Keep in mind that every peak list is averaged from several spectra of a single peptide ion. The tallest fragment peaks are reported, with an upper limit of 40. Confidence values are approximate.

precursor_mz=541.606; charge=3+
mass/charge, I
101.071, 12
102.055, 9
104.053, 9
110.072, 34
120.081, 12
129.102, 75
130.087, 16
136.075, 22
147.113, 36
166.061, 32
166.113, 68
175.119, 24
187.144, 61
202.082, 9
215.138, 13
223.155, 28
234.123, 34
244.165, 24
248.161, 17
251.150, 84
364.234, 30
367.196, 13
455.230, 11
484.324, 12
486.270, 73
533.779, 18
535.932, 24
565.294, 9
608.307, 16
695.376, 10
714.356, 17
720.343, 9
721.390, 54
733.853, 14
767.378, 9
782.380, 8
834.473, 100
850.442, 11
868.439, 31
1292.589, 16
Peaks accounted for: 166.11 -> y2^2+, 535.93 -> parent-NH3^3+, 175.12 -> y1, 136.08 -> immonium Y, 714.36 -> b5, 1292.59 -> b11, 733.85 -> y12^2+, 455.23 -> y8^2+, 720.34 -> y6-NH3, 102.06 -> immonium E, 767.38 -> b6-H2O
Likeliest peptide: REWLEATGAYDRR (probable, 90%)
Calculated monoisotopic mass: 1621.7961 Da | Explained intensity: 20% | Backbone bonds with an ion: 4 of 12 | Residues the ladder does not order: E2-E5, A6-D11

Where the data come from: Sample origin: Escherichia coli. Fragmented using HCD.